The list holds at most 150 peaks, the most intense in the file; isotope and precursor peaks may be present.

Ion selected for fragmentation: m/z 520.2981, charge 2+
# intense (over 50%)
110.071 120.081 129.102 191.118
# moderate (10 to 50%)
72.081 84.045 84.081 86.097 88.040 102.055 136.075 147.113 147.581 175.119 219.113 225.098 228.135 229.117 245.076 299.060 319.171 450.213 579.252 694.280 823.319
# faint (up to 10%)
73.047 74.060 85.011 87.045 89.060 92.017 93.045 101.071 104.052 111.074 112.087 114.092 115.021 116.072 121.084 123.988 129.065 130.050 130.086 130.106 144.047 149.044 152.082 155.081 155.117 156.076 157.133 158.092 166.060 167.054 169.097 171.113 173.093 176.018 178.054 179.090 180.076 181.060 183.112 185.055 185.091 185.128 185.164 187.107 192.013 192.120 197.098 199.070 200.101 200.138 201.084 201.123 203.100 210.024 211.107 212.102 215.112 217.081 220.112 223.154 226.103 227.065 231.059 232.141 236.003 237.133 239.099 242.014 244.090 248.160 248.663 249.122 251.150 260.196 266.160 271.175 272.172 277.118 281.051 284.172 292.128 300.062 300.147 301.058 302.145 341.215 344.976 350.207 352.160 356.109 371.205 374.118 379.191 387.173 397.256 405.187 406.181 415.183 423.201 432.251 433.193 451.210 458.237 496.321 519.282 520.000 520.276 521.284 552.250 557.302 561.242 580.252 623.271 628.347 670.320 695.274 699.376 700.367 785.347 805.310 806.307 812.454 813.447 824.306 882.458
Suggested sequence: GAVLAAVSSHK
How sure: 99%
Could also be: none in contention
Precursor error: -0.5 ppm | Matched intensity: 26% | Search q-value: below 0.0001 | Neutral mass: 1038.582 Da | Order taken from the database: G1-A2
Interpreted peaks:
110.07 → immonium H
129.10 → y_1-H2O
72.08 → immonium V
86.10 → immonium L/I
84.08 → immonium K-NH3
228.14 → b_3
147.11 → y_1
699.38 → y_7
130.09 → y_1-NH3
628.35 → y_6
458.24 → y_4
200.14 → a_3
284.17 → y_2
812.45 → y_8
557.30 → y_5
129.07 → b_2
101.07 → a_2
266.16 → y_2-H2O
111.07 → immonium H isotope
371.21 → y_3
130.11 → y_1-H2O isotope
341.22 → b_4

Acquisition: The analysed material came from Mus musculus. The study asks how diabetes changes the retinal proteome and O-glycoproteome in mice. Retinas from streptozotocin-induced diabetic and vehicle-treated control mice were taken 12 weeks after injection and analysed by global GeLC-MS/MS proteomics, with a separate O-glycan enriched workflow. Sample details: strain: C57BL/6J; material: retina; extract: global proteome (no glycan enrichment). Protein digestion was performed with trypsin. Which instrument and fragmentation? LTQ Orbitrap Velos and HCD.